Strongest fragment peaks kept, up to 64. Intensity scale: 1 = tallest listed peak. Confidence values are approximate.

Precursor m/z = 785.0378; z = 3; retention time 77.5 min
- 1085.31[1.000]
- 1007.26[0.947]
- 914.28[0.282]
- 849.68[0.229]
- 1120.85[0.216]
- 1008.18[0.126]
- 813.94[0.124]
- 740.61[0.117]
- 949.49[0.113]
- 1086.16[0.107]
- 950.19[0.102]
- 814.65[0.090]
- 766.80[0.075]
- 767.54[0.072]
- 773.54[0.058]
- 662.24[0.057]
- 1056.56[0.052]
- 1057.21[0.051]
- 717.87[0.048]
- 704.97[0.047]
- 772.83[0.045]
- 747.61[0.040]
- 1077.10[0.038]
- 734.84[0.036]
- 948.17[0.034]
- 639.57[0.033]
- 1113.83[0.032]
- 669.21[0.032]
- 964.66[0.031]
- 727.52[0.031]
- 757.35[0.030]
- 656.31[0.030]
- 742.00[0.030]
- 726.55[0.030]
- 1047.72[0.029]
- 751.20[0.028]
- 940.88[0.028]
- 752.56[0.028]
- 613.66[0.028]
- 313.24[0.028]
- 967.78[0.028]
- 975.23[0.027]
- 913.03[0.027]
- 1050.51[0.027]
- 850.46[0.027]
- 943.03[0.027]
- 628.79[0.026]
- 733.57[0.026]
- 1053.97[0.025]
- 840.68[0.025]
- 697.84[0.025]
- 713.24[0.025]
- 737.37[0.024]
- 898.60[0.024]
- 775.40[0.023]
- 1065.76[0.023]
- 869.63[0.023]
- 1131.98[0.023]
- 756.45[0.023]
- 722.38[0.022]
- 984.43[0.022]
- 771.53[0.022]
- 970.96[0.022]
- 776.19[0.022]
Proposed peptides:
#1 IAGVDAEAFAMEMFHAGSNLGSK: confident, 99%
Modified residues: none
Chemical formula: C102H157N27O33S2
Intensity explained: 62%
Backbone bonds with an ion: 10 of 22
Source protein: inorganic diphosphatase (SAMN02745229_00375, A0A1M5SRM7)
Protein's organism: Butyrivibrio fibrisolvens
Precursor neutral mass: 2352.092 Da
Fragment ions:
- 656.31: b7
- 662.24: y7
- 740.61: y14++
- 813.94: y15++
- 849.68: y16++
- 914.28: y17++
- 949.49: y18++
- 1007.26: y19++
- 1056.56: y20++
- 1085.31: y21++
- 1120.85: y22++

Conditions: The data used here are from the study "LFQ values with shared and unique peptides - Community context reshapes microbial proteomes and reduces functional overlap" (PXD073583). Sample details: medium: YCFA medium. The proteins had been digested by trypsin. Fragmentation was carried out by CID. Expect fragment mass errors of up to 0.5 m/z.